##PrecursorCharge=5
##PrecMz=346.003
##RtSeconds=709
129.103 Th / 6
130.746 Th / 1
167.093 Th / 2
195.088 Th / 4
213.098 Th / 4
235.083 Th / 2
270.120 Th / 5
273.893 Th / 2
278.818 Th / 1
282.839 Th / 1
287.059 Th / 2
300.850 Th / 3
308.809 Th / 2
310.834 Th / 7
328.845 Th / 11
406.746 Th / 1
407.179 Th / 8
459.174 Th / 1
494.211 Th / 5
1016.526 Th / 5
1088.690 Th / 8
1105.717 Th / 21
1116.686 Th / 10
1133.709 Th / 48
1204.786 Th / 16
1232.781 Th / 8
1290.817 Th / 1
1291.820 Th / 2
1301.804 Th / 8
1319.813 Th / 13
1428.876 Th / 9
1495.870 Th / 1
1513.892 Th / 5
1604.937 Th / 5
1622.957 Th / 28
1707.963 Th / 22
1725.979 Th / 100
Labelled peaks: 195.088 = y2-H2O; 213.098 = y2; 270.120 = y3; 407.179 = y4; 494.211 = y5; 1105.717 = a9; 1116.686 = b9-NH3; 1133.709 = b9; 1204.786 = a10; 1232.781 = b10; 1291.820 = a11; 1301.804 = b11-H2O; 1319.813 = b11; 1513.892 = b13; 1725.979 = prec
Possible sequences:
1) RKTRKLRGHVSHGHG (confidence 0.90)
Mods: none
Matched intensity: 68%
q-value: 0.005
Measured neutral mass: 1724.979 Da
Residues the ladder does not order: R1-H9, H14-G15

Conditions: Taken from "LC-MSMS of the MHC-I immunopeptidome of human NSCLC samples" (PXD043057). The sample analysed here came from Homo sapiens. The experiment did not involve protease digestion of the sample. What were the spectra measured on? orbitrap.